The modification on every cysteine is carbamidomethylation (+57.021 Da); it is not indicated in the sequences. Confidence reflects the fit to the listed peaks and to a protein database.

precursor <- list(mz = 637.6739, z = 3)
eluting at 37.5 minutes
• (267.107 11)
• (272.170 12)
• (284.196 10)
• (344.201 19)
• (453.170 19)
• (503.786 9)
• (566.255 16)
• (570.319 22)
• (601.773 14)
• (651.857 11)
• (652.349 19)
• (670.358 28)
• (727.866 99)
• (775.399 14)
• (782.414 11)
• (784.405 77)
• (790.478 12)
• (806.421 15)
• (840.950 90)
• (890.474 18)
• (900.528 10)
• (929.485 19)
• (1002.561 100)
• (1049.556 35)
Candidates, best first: {"MVILN(+0.98)AEHPDILEFIR": 0.98}
Chemical formula: C87H139N21O25S | Monoisotopic mass: 1909.9972 Da | Matched intensity: 74% | Cleavages seen: 8 of 15 | From protein: Vitamin B12-dependent ribonucleotide reductase (MXAN_2925, Q1D887)
Assignments: {"1002.561": "y8", "727.866": "y12^2", "840.950": "y14^2", "784.405": "y13^2", "670.358": "y11^2", "570.319": "y9^2", "344.201": "b3", "453.170": "internal-N(+0.98)AEH", "890.474": "y15^2", "775.399": "y13-18^2", "790.478": "y6", "267.107": "internal-EH"}

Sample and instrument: Organism: Myxococcus xanthus DK 1622. Conditions of this sample: strain: DK1622 background; material: cells. Protein digestion was performed with trypsin. The mass spectrometer used was Orbitrap Exploris 480, with HCD as the fragmentation method.